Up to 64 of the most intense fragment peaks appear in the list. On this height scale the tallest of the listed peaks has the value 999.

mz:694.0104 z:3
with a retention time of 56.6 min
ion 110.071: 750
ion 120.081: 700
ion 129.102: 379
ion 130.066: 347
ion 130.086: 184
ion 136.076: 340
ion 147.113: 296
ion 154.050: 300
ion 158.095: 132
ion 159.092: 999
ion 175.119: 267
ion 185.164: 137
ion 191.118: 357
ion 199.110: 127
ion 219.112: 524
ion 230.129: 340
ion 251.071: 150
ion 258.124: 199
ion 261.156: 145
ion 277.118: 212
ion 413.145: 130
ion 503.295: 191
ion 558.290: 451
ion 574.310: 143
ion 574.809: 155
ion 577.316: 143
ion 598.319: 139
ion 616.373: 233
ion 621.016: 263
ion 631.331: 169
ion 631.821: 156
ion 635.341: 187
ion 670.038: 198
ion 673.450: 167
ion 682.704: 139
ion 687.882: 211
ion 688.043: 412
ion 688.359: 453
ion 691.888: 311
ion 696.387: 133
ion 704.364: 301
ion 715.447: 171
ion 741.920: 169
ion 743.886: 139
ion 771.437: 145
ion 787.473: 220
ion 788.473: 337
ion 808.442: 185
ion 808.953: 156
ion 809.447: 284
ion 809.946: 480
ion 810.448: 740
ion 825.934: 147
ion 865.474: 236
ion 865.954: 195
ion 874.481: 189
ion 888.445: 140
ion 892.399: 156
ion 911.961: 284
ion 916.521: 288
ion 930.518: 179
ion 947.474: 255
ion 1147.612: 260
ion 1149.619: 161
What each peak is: {"y1": 147.113, "y2": 261.156, "y5": 558.290, "y10": 1147.612, "y10^2+": 574.310, "y11^2+": 631.331, "y14^2+": 825.934, "y16^2+": 911.961, "y17^2+": 947.474, "b2": 258.124, "y1-H2O": 129.102, "y1-NH3": 130.086, "y13-NH3^2+": 743.886, "a2": 230.129, "immonium H": 110.071, "immonium F": 120.081, "immonium W": 159.092, "y10^2+ M+1": 574.809}
Assignment: WAGDFELNPELHLPAENK (firm, 99%)
PTMs: none
Chemical formula: C95H138N24O29
Theoretical neutral mass: 2079.0062 Da
Intensity explained: 35%

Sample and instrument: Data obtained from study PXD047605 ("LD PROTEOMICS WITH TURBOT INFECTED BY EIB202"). The material is from Scophthalmus maximus. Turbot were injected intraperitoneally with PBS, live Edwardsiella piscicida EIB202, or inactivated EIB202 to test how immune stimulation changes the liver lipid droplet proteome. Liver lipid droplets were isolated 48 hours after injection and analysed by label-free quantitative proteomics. The sample: material: liver lipid droplets; time: 48 hours post-injection; treatment: PBS injection (control). The sample was digested using trypsin. Instrument used: Q Exactive HF. Fragmentation used: HCD.